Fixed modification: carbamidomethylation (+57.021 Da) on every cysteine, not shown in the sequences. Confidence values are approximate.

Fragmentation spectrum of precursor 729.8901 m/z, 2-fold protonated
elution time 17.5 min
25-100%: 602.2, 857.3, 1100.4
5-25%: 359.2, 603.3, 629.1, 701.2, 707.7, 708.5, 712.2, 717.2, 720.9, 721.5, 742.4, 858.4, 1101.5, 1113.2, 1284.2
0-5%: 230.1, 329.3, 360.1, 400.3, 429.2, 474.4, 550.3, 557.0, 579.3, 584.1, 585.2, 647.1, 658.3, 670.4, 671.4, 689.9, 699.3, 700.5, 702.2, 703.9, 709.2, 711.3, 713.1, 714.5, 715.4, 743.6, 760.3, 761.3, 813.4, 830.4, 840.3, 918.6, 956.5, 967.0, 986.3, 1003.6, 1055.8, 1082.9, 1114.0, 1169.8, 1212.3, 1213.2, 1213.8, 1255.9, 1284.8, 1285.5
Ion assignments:
ion	m/z
y3 +IAR	359.2
y6 +GAD	602.2
y7 +N[+0.9840]	717.2
y8 +L	830.4
b2 +TQ	230.1
b6	629.1
b7 +L	742.4
b8 +N[+0.9840]	857.3
b11 +GAD	1100.4
y6-NH3	585.2
y7-H2O	699.3
y8-NH3	813.4
b8-NH3	840.3
precursor-H2O++	720.9
y3 M+1	360.1
y6 M+1	603.3
b8 M+1	858.4
b11 M+1	1101.5
Hits:
1) TQVSGRLN[+0.9840]GADIAR, probability 0.99
Precursor mass error: +4.8 ppm
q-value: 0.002
Source protein: Small ribosomal subunit protein uS3 (rpsC, A0A2T5IP89)
Position in protein: 150-163
Observed mass: 1457.766 Da
Residues whose order the peaks leave open: T1-Q2, V3-R6, G9-D11, I12-R14

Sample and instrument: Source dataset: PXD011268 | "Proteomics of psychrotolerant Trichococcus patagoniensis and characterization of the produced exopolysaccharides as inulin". Species sampled: Trichococcus patagoniensis. The sample: strain: DSM 18806T; material: cells; treatment: growth at 0 °C; extract: French press lysate, in-gel tryptic digest; fraction: gel slice d. Protein digestion was performed with trypsin. The mass spectrometer used was LTQ Orbitrap, with CID as the fragmentation method. Fragment masses are of low resolution, good to about 0.5 m/z.